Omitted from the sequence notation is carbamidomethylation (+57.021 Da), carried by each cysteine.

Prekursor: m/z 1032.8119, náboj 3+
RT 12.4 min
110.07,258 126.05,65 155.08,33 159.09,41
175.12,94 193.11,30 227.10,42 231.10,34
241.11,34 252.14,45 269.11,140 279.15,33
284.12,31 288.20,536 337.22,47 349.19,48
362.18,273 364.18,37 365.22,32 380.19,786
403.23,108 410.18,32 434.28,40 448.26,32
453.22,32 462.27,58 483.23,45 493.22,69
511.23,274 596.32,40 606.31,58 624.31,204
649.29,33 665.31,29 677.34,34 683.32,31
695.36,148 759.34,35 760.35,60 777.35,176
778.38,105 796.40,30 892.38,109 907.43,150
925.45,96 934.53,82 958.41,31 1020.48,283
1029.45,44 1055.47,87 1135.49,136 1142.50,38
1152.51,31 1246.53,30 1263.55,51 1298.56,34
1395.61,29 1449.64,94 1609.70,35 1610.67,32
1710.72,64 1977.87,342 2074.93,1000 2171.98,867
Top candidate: ELHMLATEPPPGITCWQDKDQMDDLR [firm]
Theoretical neutral mass: 3095.4151 Da
Error: -0.4 ppm
Cleavages seen: 20 of 25
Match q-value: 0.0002
Measured neutral mass: 3095.414 Da
Order not fixed by the main ion series: E1-H3, P11-I13, M22-D23
Peak assignments: [(110.07, "immonium H"), (155.08, "int. PG"), (159.09, "immonium W"), (175.12, "y1"), (227.10, "int. EP"), (231.10, "int. TE"), (241.11, "int. HM-28"), (252.14, "int. PPG"), (269.11, "int. HM"), (288.20, "y2"), (349.19, "int. PPPG"), (362.18, "b3-18"), (365.22, "int. PPGI"), (380.19, "b3"), (403.23, "y3"), (453.22, "int. HMLA"), (462.27, "int. PPPGI"), (483.23, "a4"), (493.22, "b4-18"), (511.23, "b4"), (596.32, "a5"), (606.31, "b5-18"), (624.31, "b5"), (649.29, "y5"), (677.34, "b6-18"), (695.36, "b6"), (759.34, "y6-18"), (777.35, "y6"), (778.38, "b7-18"), (796.40, "b7"), (892.38, "y7"), (907.43, "b8-18"), (925.45, "b8"), (1020.48, "y8"), (1029.45, "y17-17(2+)"), (1135.49, "y9"), (1142.50, "y19-17(2+)"), (1246.53, "y10-17"), (1263.55, "y10"), (1449.64, "y11"), (1609.70, "y12"), (1710.72, "y13"), (1977.87, "y16"), (2074.93, "y17"), (2171.98, "y18")]

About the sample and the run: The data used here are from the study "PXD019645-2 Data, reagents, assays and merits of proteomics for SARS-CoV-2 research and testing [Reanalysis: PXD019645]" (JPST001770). Cleaved with trypsin. Run on Orbitrap Fusion Lumos.